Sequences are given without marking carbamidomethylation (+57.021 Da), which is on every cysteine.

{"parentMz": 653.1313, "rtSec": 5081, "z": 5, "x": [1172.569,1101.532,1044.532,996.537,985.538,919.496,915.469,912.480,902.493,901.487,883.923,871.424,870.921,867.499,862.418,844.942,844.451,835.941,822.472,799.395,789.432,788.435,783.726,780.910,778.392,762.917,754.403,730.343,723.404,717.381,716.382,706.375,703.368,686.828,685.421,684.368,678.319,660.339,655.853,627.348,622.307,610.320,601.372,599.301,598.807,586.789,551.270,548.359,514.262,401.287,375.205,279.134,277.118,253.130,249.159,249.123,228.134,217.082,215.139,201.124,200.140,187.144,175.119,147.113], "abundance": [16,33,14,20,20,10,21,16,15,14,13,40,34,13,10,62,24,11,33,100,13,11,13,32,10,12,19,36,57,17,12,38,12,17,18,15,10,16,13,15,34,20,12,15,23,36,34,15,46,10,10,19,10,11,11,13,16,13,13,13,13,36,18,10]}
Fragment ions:
175.119  y1 +R
401.287  y3 +LI
548.359  y4 +F
685.421  y5 +H
915.469  y7 +DD
1101.532  y9 +GE
551.270  y9 2+
1172.569  y10 +A
586.789  y10 2+
622.307  y11 2+ +A
686.828  y12 2+ +E
730.343  y13 2+ +S
783.726  y21 3+
514.262  b4
627.348  b5 +L
684.368  b6 +G
799.395  b7 +D
912.480  b8 +L
660.339  b12 2+
780.910  b14 2+ +IQ
844.942  b15 2+ +Q
901.487  b16 2+ +L
678.319  y12-NH3 2+
249.123  b4-NH3 2+
610.320  b5-NH3
835.941  b15-H2O 2+
201.124  int LS
217.082  int SE
First choice: RVEELGDLAQAHIQQLSEAAGEDDHFLIR at M+1 0.90
Chemical formula: C140H222N42O48
Matched intensity: 51%
Species: Homo sapiens
Measured neutral mass: 3260.620 Da (M+1 peak)

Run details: Origin (species): Homo sapiens. Sample conditions: strain: NB4; material: cells; medium: RPMI-1640; method: label-free nanoLC-MS/MS, Q Exactive, Top10 HCD. Protein digestion was performed with trypsin. Fragmentation type: HCD.